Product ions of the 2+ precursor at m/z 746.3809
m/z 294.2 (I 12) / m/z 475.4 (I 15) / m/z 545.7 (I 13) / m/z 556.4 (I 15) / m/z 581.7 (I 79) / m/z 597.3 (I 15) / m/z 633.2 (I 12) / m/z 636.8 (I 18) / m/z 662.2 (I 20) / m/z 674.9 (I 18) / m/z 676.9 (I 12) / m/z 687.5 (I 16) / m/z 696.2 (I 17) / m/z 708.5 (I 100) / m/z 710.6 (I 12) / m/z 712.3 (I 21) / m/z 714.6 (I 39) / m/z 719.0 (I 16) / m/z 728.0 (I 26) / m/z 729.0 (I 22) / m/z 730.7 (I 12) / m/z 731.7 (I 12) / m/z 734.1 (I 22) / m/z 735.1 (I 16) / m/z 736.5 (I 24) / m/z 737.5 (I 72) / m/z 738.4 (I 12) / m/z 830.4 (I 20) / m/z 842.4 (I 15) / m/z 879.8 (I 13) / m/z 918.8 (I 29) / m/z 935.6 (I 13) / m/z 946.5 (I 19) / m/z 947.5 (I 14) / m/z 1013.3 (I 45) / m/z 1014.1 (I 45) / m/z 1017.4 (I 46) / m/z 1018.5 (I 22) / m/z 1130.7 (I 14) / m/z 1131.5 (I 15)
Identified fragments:
- 294.2: y2 +FK
- 556.4: y4 +YV
- 712.3: y6 +GV
- 946.5: y8 +SM[Oxidation]
- 1017.4: y9 +A
- 1130.7: y10 +I
- 696.2: y12++ +PY
- 475.4: b4
- 633.2: b6 +AS
- 842.4: y7-NH3
- 737.5: parent-H2O++
- 947.5: y8 M+1
- 1018.5: y9 M+1
Call: TPYIASM[Oxidation]GVYVFK
Estimated confidence: 0.99
Alternative assignments: none in contention
Molecular formula: C71H106N14O19S | Precursor mass error: -0.5 ppm | Bonds covered: 8 of 12 | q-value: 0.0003 | From protein: Glucose-1-phosphate adenylyltransferase (KP509_10G070100, A0A8T2U2Y2) | Position in protein: 298-310 | Organism: Ceratopteris richardii | Neutral mass: 1490.747 Da | Order not shown by the fragments: P2-Y3, G8-V9, Y10-V11, F12-K13

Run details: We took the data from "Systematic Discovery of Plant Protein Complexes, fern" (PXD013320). Sample source (organism): Ceratopteris richardii. The sample: run type: fraction series; material: frond extract; extract: native extract, size exclusion chromatography. Protein digestion was performed with trypsin. Which instrument? Orbitrap Fusion. Fragments were measured at unit resolution, so match them within 0.5 m/z.